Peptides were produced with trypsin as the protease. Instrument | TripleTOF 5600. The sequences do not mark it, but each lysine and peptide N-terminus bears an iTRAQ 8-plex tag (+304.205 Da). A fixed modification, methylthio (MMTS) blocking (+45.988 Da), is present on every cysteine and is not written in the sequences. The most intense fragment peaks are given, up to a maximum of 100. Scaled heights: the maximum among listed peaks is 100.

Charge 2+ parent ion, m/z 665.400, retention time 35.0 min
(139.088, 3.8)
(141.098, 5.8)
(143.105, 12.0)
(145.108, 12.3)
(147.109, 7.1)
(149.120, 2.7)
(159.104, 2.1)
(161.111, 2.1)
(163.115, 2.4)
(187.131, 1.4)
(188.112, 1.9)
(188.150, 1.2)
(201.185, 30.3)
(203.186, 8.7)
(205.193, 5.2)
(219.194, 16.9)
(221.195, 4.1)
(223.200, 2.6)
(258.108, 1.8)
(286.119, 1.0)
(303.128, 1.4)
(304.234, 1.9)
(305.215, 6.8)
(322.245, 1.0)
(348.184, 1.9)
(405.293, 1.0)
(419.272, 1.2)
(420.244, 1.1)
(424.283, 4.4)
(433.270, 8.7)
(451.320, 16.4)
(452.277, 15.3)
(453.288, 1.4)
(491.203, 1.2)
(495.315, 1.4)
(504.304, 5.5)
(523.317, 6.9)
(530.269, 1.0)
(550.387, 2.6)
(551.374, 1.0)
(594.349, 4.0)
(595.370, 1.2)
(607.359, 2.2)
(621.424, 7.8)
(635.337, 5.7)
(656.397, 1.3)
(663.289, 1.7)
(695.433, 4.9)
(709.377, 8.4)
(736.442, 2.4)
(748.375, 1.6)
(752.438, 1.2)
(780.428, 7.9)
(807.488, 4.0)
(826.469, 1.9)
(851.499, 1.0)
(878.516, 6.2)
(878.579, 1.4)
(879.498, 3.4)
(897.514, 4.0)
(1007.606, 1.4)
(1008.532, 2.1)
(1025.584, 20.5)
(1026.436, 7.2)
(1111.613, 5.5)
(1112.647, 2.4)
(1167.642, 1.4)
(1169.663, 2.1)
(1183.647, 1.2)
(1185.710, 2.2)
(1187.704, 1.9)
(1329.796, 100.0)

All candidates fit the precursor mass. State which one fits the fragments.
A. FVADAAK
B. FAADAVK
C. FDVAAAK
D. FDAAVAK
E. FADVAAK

Pick B, FAADAVK.

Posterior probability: 99%
Explained peaks: 258.108 internal-AAD; 305.215 intact tag; 424.283 a1; 451.320 y1; 452.277 b1; 495.315 a2; 523.317 b2; 550.387 y2; 594.349 b3; 621.424 y3; 656.397 p-H2O^2; 709.377 b4; 736.442 y4; 780.428 b5; 807.488 y5; 878.516 y6; 879.498 b6; 1329.796 p